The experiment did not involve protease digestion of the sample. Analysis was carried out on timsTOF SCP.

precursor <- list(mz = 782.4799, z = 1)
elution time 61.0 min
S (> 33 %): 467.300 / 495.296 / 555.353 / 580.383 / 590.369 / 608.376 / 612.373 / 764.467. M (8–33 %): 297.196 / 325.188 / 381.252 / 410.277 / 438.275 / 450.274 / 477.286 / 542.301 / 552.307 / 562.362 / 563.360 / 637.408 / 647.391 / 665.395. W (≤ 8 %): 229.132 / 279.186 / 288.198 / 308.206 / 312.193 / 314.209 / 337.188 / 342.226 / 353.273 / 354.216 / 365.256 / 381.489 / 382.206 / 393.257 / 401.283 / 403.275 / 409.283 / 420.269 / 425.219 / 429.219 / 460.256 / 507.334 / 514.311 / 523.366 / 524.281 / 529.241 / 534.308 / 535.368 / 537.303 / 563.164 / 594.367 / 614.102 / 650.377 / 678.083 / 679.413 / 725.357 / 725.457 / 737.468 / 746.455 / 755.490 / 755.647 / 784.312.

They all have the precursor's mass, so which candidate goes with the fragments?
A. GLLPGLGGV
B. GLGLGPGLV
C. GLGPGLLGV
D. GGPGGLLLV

(C)
Matching b and y ions: 6 for A, 7 for B, 10 for C and 3 for D.

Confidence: high
Fragment assignments:
| m/z | ion |
|---|---|
| 495.30 | b6 |
| 612.37 | y7 |
| 580.38 | a7 |
| 555.35 | y6 |
| 608.38 | b7 |
| 467.30 | a6 |
| 590.37 | b7-H2O |
| 764.47 | parent-H2O |
| 477.29 | b6-H2O |
| 438.28 | int(PGLLG) |
| 647.39 | b8-H2O |
| 297.20 | a4 |
| 381.25 | int(PGLL) |
| 637.41 | a8 |
| 325.19 | b4 |
| 665.40 | b8 |
| 354.22 | a5 |
| 382.21 | b5 |
| 725.46 | y8 |
| 288.20 | y3 |
| 401.28 | y4 |